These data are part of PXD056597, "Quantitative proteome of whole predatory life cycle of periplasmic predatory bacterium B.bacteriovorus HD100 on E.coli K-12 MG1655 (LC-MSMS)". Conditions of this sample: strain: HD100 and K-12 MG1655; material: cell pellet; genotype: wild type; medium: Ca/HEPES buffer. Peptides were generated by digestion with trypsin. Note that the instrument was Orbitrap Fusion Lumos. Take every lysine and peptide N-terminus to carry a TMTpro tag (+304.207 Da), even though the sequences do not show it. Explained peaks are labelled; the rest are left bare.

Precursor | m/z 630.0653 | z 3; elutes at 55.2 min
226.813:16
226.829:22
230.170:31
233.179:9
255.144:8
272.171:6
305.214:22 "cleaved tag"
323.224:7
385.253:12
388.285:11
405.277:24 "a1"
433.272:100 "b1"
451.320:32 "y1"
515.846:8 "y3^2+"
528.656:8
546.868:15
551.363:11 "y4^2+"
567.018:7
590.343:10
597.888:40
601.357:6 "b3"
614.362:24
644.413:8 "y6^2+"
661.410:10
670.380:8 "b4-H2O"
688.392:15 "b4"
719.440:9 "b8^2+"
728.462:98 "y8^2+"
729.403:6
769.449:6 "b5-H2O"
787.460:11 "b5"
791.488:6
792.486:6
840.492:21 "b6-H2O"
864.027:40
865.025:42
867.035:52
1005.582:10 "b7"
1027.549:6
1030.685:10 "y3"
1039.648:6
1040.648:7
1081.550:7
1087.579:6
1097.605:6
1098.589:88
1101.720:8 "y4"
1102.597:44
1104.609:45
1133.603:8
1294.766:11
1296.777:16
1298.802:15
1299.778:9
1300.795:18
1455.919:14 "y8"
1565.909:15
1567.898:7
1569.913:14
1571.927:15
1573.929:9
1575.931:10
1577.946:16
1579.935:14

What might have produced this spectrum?
* QPASVAFKK (high)